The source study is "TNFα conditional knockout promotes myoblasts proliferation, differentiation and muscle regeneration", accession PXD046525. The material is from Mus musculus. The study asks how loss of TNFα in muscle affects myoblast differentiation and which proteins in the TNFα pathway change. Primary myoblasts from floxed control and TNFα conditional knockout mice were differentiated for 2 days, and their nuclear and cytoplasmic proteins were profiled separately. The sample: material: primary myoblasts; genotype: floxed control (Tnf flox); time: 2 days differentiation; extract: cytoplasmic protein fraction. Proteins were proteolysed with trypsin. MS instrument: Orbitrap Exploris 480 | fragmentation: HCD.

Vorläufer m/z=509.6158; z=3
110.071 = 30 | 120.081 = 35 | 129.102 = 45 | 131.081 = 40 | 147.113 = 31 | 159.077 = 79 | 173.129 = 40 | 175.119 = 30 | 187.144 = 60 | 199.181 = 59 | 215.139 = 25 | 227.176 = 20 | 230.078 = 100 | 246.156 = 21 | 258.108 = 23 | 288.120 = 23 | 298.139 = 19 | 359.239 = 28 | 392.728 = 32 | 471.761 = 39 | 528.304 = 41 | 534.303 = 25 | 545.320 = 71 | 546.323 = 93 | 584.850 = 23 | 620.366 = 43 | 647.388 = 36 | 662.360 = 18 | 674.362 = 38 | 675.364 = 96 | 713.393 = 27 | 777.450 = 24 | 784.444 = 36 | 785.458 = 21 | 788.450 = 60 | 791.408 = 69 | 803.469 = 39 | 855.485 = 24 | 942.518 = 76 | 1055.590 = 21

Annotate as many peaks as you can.
159.077 = b2; 942.518 = y8; 620.366 = y11^2; 528.304 = y9^2; 131.081 = a2; 471.761 = y8^2; 647.388 = y5; 784.444 = y6; 392.728 = y6^2; 110.071 = imm H; 713.393 = y13^2; 534.303 = y4; 855.485 = y7; 584.850 = y10^2; 288.120 = b3; 258.108 = GEA internal; 1055.590 = y9

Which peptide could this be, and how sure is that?
* TGEALISAHLVRPY (prob. 99%)

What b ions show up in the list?
b2 and b3.

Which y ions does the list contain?
y4, y5, y6, y7, y8, y9, y10, y11 and y13.